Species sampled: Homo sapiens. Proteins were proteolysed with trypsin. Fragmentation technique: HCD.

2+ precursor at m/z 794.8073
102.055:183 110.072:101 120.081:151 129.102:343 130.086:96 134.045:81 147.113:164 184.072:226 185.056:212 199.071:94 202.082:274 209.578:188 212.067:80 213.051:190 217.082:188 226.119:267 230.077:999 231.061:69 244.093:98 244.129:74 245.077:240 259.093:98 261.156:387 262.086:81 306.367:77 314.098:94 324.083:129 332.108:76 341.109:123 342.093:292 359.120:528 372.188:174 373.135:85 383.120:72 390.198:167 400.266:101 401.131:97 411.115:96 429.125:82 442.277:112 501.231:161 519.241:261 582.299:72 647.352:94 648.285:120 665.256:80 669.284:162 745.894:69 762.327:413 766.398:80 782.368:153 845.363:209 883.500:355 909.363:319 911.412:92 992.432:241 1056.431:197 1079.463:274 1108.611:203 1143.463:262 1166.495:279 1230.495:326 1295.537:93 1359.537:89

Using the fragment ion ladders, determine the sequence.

The precursor at m/z 794.8073, charge 2+, has a neutral mass of 1587.600 Da.

y series, C-terminal residue first, counted from water plus a proton (19.018):
y1 147.113: +128.095 = K
y2 261.156: +114.043 = N
y3 390.198: +129.042 = E
y4 519.241: +129.043 = E
y5 648.285: +129.044 = E
y6 762.327: +114.042 = N
y7 909.363: +147.036 = M(+15.99)
y8 1056.431: +147.068 = F
y9 1143.463: +87.032 = S
y10 1230.495: +87.032 = S
y11 1359.537: +129.042 = E
Intact peptide (MH+) less the final y ion: 229.07 = possibly D + N (order not shown)

b series from the N-terminal end, starting value H+ (1.007):
b2 230.077: +229.070 = possibly D + N (order not shown)
b3 359.120: +129.043 = E

Sequence with mass gaps: [229.070 Da]ESSFM[Oxidation]NEEENK.

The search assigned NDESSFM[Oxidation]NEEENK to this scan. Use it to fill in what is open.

229.070: ND, 229.070 by calculation
Calculated mass 1587.599 Da; observed 1587.600 Da.

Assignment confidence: 99%
Fragment ions: {"102.055": "E immonium", "120.081": "F immonium", "129.102": "y(1)-H2O", "130.086": "y(1)-NH3", "147.113": "y(1)", "199.071": "internal-ES-H2O", "202.082": "a(2)", "212.067": "b(2)-H2O", "213.051": "b(2)-NH3", "217.082": "internal-ES", "230.077": "b(2)", "244.093": "internal-NE", "244.129": "y(2)-NH3", "245.077": "internal-DE", "259.093": "internal-EE", "261.156": "y(2)", "262.086": "internal-M[Oxidation]N", "314.098": "internal-DES-H2O", "332.108": "internal-DES", "341.109": "b(3)-H2O", "342.093": "b(3)-NH3", "359.120": "b(3)", "372.188": "y(3)-H2O", "373.135": "internal-NEE", "390.198": "y(3)", "429.125": "b(4)-NH3", "501.231": "y(4)-H2O", "519.241": "y(4)", "648.285": "y(5)", "762.327": "y(6)", "845.363": "y(7)-CH4SO", "909.363": "y(7)", "992.432": "y(8)-CH4SO", "1056.431": "y(8)", "1079.463": "y(9)-CH4SO", "1143.463": "y(9)", "1166.495": "y(10)-CH4SO", "1230.495": "y(10)", "1295.537": "y(11)-CH4SO", "1359.537": "y(11)"}